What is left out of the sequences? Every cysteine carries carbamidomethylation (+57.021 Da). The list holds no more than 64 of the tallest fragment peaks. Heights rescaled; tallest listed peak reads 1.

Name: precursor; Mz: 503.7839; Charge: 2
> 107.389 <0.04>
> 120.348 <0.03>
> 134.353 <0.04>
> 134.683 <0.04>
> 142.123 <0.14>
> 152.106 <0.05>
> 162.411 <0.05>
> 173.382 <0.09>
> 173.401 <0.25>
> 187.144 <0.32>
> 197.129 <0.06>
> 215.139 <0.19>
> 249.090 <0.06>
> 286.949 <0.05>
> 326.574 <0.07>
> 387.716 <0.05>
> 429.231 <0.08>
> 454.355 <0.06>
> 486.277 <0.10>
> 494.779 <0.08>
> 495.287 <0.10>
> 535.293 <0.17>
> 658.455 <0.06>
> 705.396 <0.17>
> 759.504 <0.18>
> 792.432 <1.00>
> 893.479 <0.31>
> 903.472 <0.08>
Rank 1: LTSGLSGLMK 90%
Elemental formula: C43H79N11O14S
Matched intensity: 60%
Taxon: Ferrimicrobium acidiphilum
Observed mass: 1005.553 Da
Assigned peaks: 535.293 -> y5 | 705.396 -> y7 | 792.432 -> y8 | 893.479 -> y9 | 215.139 -> b2 | 387.716 -> y8-18^2+ | 197.129 -> b2-18 | 187.144 -> a2 | 494.779 -> p-18^2+

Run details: The sample was sourced from Ferrimicrobium acidiphilum DSM 19497. Sample conditions: run type: fraction series; strain: DSM 19497; material: cells; fraction: basic reverse phase fraction 01. The protein sample was treated with trypsin for digestion. Fragment spectra were generated by HCD and measured on Orbitrap Fusion.